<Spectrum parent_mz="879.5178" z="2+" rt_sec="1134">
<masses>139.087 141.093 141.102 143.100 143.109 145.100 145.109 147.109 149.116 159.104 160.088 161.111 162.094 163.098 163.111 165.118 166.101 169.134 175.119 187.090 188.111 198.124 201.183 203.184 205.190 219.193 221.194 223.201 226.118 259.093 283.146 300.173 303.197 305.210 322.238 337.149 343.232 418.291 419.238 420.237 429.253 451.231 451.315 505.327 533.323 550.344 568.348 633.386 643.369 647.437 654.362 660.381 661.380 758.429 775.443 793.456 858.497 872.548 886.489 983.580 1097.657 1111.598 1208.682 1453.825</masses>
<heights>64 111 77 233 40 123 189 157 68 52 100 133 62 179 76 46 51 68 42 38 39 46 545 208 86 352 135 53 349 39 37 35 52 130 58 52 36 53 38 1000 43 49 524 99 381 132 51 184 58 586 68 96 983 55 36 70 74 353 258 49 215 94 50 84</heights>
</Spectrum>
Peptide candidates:
1) (+304.21)-DLQPQPQPVK(+304.21) (prob. 0.99)
Modifications: an iTRAQ 8-plex tag on the N-terminus and an iTRAQ 8-plex tag on K10
Chemical formula: C65[13C]14H132N20[15N]2O22
Theoretical neutral mass: 1757.0297 Da
Error: -4.9 ppm
Intensity explained: 56%
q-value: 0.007
Source protein: DUF3155 domain-containing protein (MAE_14400, B0JU74)
Position in protein: 90-99
Species: Microcystis aeruginosa
Order not fixed by the main ion series: P6-Q7, P8-V9
Explained peaks:
198.124: internal QP-CO
226.118: internal QP
305.210: whole tag
420.237: b1
451.231: internal QPQP
451.315: y1
505.327: a2
533.323: b2
633.386: a3
643.369: b3-H2O
647.437: y3
661.380: b3
758.429: b4
858.497: a5
872.548: y5
886.489: b5
983.580: y6-NH3
1097.657: y7
1111.598: b7

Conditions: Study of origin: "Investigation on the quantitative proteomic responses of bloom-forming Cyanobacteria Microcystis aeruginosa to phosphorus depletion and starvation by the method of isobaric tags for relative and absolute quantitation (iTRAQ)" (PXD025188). Source organism: Microcystis aeruginosa. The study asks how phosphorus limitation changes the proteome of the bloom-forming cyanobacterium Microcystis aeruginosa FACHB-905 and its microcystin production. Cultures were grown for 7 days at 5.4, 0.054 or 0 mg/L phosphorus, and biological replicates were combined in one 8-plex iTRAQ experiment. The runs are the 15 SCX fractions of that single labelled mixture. Sample details: strain: FACHB-905; material: cells; medium: BG-11 with varied phosphorus; time: 7 days; mixed conditions: phosphorus 5.4 mg/L (2 replicates), 0.054 mg/L (3 replicates), 0 mg/L (3 replicates); fraction: SCX fraction 6. Proteins were cut into peptides with trypsin. Tandem mass spectra were obtained on Q Exactive HF by means of HCD fragmentation.